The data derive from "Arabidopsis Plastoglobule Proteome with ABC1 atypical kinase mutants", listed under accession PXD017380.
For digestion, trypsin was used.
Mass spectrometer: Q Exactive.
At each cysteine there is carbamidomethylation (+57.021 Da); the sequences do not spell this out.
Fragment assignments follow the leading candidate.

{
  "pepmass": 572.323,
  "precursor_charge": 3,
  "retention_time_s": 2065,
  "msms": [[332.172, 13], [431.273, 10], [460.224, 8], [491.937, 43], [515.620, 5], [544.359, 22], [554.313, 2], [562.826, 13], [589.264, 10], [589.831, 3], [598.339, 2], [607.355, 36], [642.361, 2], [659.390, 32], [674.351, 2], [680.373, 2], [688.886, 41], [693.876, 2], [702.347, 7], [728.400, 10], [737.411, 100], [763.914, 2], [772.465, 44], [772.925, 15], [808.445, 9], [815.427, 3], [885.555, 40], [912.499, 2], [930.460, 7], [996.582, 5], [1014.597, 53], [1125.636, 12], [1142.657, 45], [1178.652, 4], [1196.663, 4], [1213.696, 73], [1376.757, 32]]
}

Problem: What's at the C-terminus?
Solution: Arginine, R.

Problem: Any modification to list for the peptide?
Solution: Modifications to report: none.

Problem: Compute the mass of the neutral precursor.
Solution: It comes to 1713.947 Da, via (m/z − 1.00728) × 3.

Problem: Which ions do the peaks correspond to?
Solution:
m/z 431.273: y3 +KQR
m/z 544.359: y4 +L
m/z 659.390: y5 +D
m/z 772.465: y6 +L
m/z 885.555: y7 +L
m/z 1014.597: y8 +E
m/z 1142.657: y9 +Q
m/z 1213.696: y10 +A
m/z 607.355: y10(2+)
m/z 1376.757: y11 +Y
m/z 688.886: y11(2+)
m/z 737.411: y12(2+) +P
m/z 772.925: y13(2+) +A
m/z 515.620: y13(3+)
m/z 808.445: y14(2+) +A
m/z 642.361: y5-NH3
m/z 996.582: y8-H2O
m/z 1125.636: y9-NH3
m/z 562.826: y9-H2O(2+)
m/z 1196.663: y10-NH3
m/z 598.339: y10-H2O(2+)
m/z 680.373: y11-NH3(2+)
m/z 728.400: y12-H2O(2+)
m/z 763.914: y13-H2O(2+)
m/z 460.224: int. PYAQ
m/z 589.264: int. PYAQE
m/z 702.347: int. PYAQEL

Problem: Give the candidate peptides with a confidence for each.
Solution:
1) VAAPYAQELLDLKQR (confidence 99%)